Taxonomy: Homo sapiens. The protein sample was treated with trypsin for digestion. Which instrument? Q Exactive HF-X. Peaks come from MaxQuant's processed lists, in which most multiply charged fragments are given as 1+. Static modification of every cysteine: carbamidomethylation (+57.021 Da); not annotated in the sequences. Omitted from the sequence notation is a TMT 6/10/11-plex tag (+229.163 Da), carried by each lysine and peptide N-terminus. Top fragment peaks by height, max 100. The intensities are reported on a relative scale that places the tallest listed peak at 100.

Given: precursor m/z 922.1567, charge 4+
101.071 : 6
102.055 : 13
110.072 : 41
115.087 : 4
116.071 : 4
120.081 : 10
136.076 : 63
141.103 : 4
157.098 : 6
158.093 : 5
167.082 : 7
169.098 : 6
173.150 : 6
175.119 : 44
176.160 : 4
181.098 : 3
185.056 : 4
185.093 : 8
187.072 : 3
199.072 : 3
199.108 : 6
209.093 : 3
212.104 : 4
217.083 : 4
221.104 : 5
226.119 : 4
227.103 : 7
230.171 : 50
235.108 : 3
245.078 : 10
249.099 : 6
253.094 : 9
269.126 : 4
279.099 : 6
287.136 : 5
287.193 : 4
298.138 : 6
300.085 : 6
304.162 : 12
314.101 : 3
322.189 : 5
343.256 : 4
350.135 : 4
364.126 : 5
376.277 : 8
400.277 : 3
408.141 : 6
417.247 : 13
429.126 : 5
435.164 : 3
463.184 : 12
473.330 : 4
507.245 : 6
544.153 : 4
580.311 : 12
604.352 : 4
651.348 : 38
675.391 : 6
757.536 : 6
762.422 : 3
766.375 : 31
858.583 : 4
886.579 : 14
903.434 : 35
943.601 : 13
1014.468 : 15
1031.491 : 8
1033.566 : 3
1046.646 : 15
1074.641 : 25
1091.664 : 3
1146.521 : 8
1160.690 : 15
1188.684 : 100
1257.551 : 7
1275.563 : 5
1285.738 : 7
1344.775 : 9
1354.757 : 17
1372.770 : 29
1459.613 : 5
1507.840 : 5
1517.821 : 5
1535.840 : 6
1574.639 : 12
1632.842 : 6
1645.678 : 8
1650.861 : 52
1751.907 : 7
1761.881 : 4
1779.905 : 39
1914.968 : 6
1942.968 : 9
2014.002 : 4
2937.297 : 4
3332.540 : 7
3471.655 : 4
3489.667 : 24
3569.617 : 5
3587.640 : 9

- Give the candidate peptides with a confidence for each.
  GLKEGMNPSYDEYADS[Phospho]DEDQHDAYLER
Estimated confidence: 0.99
Also possible: n/a

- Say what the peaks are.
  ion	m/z
Imm-Q	101.071
Imm-E	102.055
Imm-H	110.072
Imm-Y	136.076
PS-CO internal	157.098
y(1)-NH3+	158.093
PS-H2O internal	167.082
y(1)+	175.119
PS internal	185.093
EG internal	187.072
NP internal	212.104
DE-CO internal	217.083
tag ion	230.171
YA internal	235.108
DE internal	245.078
HD internal	253.094
YD internal	279.099
y(2)-NH3+	287.136
b(1)+	287.193
y(2)+	304.162
YAD internal	350.135
b(2)+	400.277
YDE internal	408.141
y(3)+	417.247
PSYD internal	463.184
y(8)-H2O++	507.245
y(4)+	580.311
y(5)+	651.348
b(3)+	757.536
y(6)+	766.375
a(4)+	858.583
b(4)+	886.579
y(7)+	903.434
b(5)+	943.601
y(8)-NH3+	1014.468
y(8)+	1031.491
a(6)+	1046.646
b(6)+	1074.641
y(9)+	1146.521
a(7)+	1160.690
b(7)+	1188.684
y(10)-H2O+	1257.551
y(10)+	1275.563
b(8)+	1285.738
a(9)+	1344.775
b(9)-H2O+	1354.757
b(9)+	1372.770
y(12)-H3PO4+	1459.613
a(10)+	1507.840
b(10)-H2O+	1517.821
b(10)+	1535.840
y(13)-H3PO4+	1574.639
b(11)-H2O+	1632.842
y(14)-H3PO4+	1645.678
b(11)+	1650.861
a(12)+	1751.907
b(12)-H2O+	1761.881
b(12)+	1779.905
a(13)+	1914.968
b(13)+	1942.968
b(14)+	2014.002
b(22)-H3PO4+	2937.297

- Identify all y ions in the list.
  y1, y2, y3, y4, y5, y6, y7, y8, y9 and y10.

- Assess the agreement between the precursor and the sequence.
  From the calculated m/z, 922.1565, an error of +0.2 ppm follows.

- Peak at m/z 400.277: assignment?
  m/z 400.277 is assigned as b(2)+, that is, the first 2 residues (GL), charge 1+.